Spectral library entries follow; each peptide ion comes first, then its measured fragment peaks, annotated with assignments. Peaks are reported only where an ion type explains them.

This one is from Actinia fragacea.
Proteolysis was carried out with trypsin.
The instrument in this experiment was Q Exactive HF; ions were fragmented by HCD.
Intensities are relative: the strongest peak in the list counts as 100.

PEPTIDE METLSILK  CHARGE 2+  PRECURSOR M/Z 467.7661
102.0549 13 E immonium
104.0527 100 M immonium
129.1018 76 y(1)-H2O
130.0858 18 y(1)-NH3
147.1120 40 y(1)
233.0945 55 a(2)
260.1954 30 y(2)
261.0895 26 b(2)
284.1591 9 int. TLS-H2O
302.1698 11 int. TLS
460.3101 20 y(4)
573.3949 11 y(5)
674.4405 58 y(6)
785.4727 21 y(7)-H2O
803.4786 36 y(7)
Reliability: high

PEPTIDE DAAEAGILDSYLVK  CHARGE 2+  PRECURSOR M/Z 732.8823
102.0548 17 E immonium
159.0758 24 a(2)
187.0705 100 b(2)
201.0859 53 int. AE
258.1071 80 b(3)
272.1235 34 int. AAE
359.2650 18 y(3)
371.1906 17 int. EAGI
609.3530 24 y(5)
724.3831 24 y(6)
837.4687 87 y(7)
950.5536 18 y(8)
1007.5694 92 y(9)
1078.6049 72 y(10)
1207.6458 27 y(11)
Reliability: high

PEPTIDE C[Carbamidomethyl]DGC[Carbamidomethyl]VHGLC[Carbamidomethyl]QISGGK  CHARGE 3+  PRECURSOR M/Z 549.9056
110.0711 88 H immonium
129.1018 100 y(1)-H2O
130.0858 31 y(1)-NH3
133.0424 85 a(1)
147.1121 51 y(1)
186.1228 22 y(2)-H2O
204.1336 41 y(2)
261.1579 52 y(3)
333.0851 20 b(3)
348.1861 80 y(4)
461.2697 26 y(5)
528.7649 32 y(10)++
686.8235 17 y(13)++
919.4613 56 y(9)
Reliability: high

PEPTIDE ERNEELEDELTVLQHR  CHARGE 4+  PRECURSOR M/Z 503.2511
102.0549 73 a(1)
175.1182 23 y(1)
312.1761 26 y(2)
356.1063 9 int. EDE-H2O
358.1584 13 int. LED
374.1175 16 int. EDE
377.2188 11 y(6)++
382.1811 16 b(3)-H2O
433.7610 14 y(7)++
440.2342 37 y(3)
501.2376 13 a(4)
511.2236 21 b(4)-H2O
529.2335 42 b(4)
553.3176 81 y(4)
555.7957 12 y(9)++
630.2801 21 a(5)
640.2657 24 b(5)-H2O
652.3855 49 y(5)
658.2754 100 b(5)
743.3625 9 a(6)
753.4315 75 y(6)
771.3602 23 b(6)
866.5164 20 y(7)
Reliability: high

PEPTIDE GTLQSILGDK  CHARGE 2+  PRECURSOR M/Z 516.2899
101.0709 11 Q immonium
129.1018 33 y(1)-H2O
130.0859 12 y(1)-NH3
131.0808 23 a(2)
141.0652 10 b(2)-H2O
147.1120 27 y(1)
159.0759 17 b(2)
173.1283 8 int. SI-CO
183.1125 14 int. SI-H2O
187.1435 11 int. TL-CO
201.1224 16 int. SI
215.1384 17 int. TL
242.1493 20 int. LQ
244.1650 13 a(3)
254.1488 100 b(3)-H2O
262.1392 13 y(2)
272.1586 24 b(3)
286.1385 9 int. LGD
314.2064 9 int. SIL
319.1598 46 y(3)
329.1795 12 int. LQS
432.2437 39 y(4)
545.3278 14 y(5)
632.3576 68 y(6)
742.4042 10 y(7)-H2O
743.3877 31 y(7)-NH3
760.4142 38 y(7)
873.4985 20 y(8)
Reliability: high

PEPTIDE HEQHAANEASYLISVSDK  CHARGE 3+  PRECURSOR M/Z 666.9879
101.0709 10 Q immonium
102.0548 11 E immonium
110.0712 35 H immonium
129.1018 15 y(1)-H2O
130.0860 8 y(1)-NH3
136.0752 55 Y immonium
147.1120 34 y(1)
251.1012 11 int. SY
262.1386 11 y(2)
266.6155 41 b(4)++
267.1060 8 b(2)
302.1340 51 b(5)++
315.1288 13 int. ANE
337.6528 24 b(6)++
349.1696 35 y(3)
394.6725 47 b(7)++
448.2397 21 y(4)
450.6833 8 b(8)-NH3++
459.1949 100 b(8)++
494.7122 56 b(9)++
529.2243 61 b(10)-H2O++
532.2217 15 b(4)
535.2687 63 y(5)
538.2281 14 b(10)++
538.7330 17 b(10)++ 13C
603.2638 12 b(5)
610.7540 23 b(11)-H2O++
648.3505 53 y(6)
674.2979 17 b(6)
761.4338 46 y(7)
788.3388 14 b(7)
924.4998 21 y(8)
1011.5313 52 y(9)
1057.4407 12 b(10)-H2O
1075.4508 12 b(10)
1082.5603 15 y(10)
Reliability: high